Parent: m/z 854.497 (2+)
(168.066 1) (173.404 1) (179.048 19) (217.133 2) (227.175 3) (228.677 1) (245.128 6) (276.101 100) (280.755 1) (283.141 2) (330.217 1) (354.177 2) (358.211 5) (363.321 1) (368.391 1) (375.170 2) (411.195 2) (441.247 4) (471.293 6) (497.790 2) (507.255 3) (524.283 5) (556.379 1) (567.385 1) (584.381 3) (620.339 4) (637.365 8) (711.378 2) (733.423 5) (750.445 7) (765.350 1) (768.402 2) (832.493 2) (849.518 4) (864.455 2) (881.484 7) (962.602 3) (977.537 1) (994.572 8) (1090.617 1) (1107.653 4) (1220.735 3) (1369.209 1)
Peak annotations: 179.048 y1 +C(+57.02), 276.101 y2 +P, 375.170 y3 +V, 227.175 b2 +LL, 471.293 b4 +PF, 584.381 b5 +I, 994.572 b10, 1107.653 b11 +I, 1220.735 b12 +L, 977.537 b10-NH3, 1090.617 b11-NH3, 217.133 PF-CO internal, 245.128 PF internal, 283.141 PAN internal, 354.177 PANA internal, 358.211 LPF internal, 411.195 PANAG internal, 524.283 PANAGI internal
Best match: LLPFIPANAGILLVPC(+57.02) - secure
Mods: carbamidomethylation on C16
Molecular formula: C82H134N18O19S
Intensity explained: 72%
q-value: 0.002
Observed mass: 1706.979 Da
Order not fixed by the main ion series: P3-F4, P6-G10

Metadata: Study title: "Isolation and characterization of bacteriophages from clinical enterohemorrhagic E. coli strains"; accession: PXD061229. Eight temperate bacteriophages isolated from clinical enterohemorrhagic E. coli isolates were characterized by genome sequencing, electron microscopy and receptor identification. Proteomics of CsCl-purified phage particles confirmed which predicted phage proteins are present in the virions. Each run is one purified phage. Phages purified on CsCl gradient, dialyzed, acetone precipitated, urea denatured, reduced/alkylated, C18 SPE cleanup, overnight trypsin digestion; nano-LC on C18 EasySpray column, 90 min gradient, DDA on Orbitrap Fusion Lumos. Sample conditions: organism: Escherichia phage; strain: phi296; material: CsCl-purified phage particles; shiga toxin gene: absent. The protease here was trypsin. Setup: Orbitrap Fusion Lumos, HCD.